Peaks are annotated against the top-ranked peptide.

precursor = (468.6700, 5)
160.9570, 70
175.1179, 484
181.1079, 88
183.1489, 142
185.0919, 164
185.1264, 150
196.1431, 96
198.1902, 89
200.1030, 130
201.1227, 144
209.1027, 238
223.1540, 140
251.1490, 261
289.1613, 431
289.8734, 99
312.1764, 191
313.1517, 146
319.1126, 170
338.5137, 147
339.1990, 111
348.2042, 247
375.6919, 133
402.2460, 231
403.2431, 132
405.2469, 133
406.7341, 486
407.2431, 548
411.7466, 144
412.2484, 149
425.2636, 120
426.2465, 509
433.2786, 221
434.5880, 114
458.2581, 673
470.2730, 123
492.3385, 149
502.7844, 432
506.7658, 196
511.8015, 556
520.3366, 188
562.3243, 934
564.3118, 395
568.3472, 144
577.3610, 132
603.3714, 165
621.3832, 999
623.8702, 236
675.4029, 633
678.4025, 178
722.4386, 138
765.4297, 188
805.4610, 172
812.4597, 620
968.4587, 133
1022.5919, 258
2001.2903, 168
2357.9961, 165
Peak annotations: 175.12 = y1; 185.09 = int(PS); 200.10 = int(QA); 223.15 = int(LH-CO); 251.15 = int(LH); 312.18 = y2; 313.15 = int(PSQ); 348.20 = int(PLH); 403.24 = b7++; 406.73 = y6++; 425.26 = y3; 458.26 = b8-H2O++; 492.34 = a4; 502.78 = b9++; 511.80 = y8++; 520.34 = b4; 562.32 = y4; 568.35 = y9++; 603.37 = b5-H2O; 621.38 = b5; 675.40 = y5; 805.46 = b7; 812.46 = y6; 1022.59 = y8
Ranked matches:
1) RLHLTPSQAAQ(+0.98)LPLHLHLHR	fairly confident, 90%
2) RLHLTPSQAAQLPLHLHLHR with an M+1 precursor	doubtful, 5%
The 1 Da shift has two readings: isotope or deamidation.
PTMs: deamidation on Q11 | Calculated monoisotopic mass: 2338.3135 Da | Intensity explained: 58% | Backbone bonds with an ion: 12 of 19 | Taxon: Homo sapiens

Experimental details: The sample analysed here came from Homo sapiens. Conditions of this sample: material: cultured cells; fraction: HILIC fraction 12. Digest: trypsin. Peptides were fragmented with HCD.